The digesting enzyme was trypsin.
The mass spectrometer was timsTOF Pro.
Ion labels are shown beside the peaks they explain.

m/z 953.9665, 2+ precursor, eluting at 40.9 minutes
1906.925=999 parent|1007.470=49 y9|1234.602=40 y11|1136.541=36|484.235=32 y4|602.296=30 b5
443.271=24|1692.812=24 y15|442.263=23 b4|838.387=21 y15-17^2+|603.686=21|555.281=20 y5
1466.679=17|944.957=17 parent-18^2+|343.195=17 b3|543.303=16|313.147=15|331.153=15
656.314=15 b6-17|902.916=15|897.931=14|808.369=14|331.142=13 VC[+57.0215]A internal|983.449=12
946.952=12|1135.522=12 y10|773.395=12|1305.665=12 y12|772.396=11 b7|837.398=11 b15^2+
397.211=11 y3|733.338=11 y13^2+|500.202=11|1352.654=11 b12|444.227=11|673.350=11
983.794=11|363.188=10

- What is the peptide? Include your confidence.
  LTQVC[+57.0215]AVQSLDHASYSK
Confidence: high

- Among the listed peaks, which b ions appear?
  b3, b4, b5, b7, b12 and b15.